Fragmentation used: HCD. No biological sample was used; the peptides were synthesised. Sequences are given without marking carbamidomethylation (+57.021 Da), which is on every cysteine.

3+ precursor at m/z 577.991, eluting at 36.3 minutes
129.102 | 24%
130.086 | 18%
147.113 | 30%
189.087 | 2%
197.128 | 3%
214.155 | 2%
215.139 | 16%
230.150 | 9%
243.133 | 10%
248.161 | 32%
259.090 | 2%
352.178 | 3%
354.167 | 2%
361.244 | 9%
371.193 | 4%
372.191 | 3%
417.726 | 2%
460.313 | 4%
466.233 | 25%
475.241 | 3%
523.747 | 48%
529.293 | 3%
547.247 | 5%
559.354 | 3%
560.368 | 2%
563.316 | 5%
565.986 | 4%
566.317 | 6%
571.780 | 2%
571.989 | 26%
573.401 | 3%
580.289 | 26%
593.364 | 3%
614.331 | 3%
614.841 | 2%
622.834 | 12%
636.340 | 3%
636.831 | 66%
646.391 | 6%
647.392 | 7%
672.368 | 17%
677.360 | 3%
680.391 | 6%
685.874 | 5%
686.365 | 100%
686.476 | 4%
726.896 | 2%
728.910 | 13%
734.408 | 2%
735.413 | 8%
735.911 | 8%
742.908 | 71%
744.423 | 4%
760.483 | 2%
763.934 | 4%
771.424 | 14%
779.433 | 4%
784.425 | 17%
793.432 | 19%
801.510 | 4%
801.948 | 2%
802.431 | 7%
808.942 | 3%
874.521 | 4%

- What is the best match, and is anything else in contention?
  STSRDRLDDIIVLTK
Certainty: confident, 99%

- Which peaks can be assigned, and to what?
  y1-H2O (129.10), y1-NH3 (130.09), y1 (147.11), b2 (189.09), int LT-H2O (197.13), int LT (215.14), y2-H2O (230.15), y2 (248.16), b6++ (352.18), y3 (361.24), y4 (460.31), b8++ (466.23), b9++ (523.75), b5 (547.25), b10-NH3++ (571.78), precursor-H2O+++ (571.99), y5 (573.40), b10++ (580.29), y10++ (593.36), b11++ (636.83), b12-H2O++ (677.36), b12++ (686.37), y6 (686.48), b13++ (742.91), y13-NH3++ (763.93), b14-H2O++ (784.43), b14++ (793.43), y7 (801.51)

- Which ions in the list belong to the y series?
  y1, y2, y3, y4, y5, y6, y7 and y10.